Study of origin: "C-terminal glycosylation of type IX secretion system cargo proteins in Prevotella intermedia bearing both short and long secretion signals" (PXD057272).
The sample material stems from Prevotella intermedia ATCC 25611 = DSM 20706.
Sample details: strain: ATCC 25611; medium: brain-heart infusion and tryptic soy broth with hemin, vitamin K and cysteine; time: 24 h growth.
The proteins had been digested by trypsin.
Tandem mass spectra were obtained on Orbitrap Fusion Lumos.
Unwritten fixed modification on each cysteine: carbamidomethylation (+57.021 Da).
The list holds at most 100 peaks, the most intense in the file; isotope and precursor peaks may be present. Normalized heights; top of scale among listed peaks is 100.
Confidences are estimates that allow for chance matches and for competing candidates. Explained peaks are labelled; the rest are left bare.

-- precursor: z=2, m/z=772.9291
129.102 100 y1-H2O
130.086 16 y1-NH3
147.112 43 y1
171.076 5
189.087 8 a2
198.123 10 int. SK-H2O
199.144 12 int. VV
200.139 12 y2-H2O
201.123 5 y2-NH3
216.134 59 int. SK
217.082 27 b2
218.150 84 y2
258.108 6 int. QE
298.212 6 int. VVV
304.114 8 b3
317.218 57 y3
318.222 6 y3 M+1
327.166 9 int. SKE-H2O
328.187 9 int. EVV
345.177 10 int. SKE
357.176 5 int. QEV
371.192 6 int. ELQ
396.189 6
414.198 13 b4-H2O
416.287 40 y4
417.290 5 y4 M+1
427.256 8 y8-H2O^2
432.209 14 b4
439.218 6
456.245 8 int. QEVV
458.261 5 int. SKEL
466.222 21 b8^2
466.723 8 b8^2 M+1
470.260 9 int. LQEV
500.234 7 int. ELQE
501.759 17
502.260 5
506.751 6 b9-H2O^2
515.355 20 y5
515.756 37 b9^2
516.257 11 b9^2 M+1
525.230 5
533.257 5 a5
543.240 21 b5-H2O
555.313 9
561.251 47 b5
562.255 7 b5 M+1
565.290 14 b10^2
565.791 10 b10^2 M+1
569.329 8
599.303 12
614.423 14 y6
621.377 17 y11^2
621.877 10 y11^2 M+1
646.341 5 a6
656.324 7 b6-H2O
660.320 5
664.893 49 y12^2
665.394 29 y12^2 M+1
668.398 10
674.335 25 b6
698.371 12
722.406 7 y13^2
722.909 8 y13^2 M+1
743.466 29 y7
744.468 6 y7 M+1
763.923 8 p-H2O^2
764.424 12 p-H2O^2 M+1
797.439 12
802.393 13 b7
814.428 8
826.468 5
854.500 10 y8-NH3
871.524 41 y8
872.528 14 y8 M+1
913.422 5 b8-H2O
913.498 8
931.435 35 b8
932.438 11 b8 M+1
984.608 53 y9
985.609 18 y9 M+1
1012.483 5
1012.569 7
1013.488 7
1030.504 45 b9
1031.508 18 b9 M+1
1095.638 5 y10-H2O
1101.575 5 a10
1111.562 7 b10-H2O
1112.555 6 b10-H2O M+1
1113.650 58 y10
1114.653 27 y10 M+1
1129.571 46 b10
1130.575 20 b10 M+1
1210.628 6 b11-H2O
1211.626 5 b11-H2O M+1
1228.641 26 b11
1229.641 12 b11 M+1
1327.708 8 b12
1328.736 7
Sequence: TDSKELQEVVVVAK
Probability correct: 0.99
Modified residues: none
Error: -1.4 ppm
Share of listed intensity explained: 91%
Bonds covered: 13 of 13
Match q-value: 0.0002
Termini: one end was not made by the enzyme
Order not fixed by the main ion series: none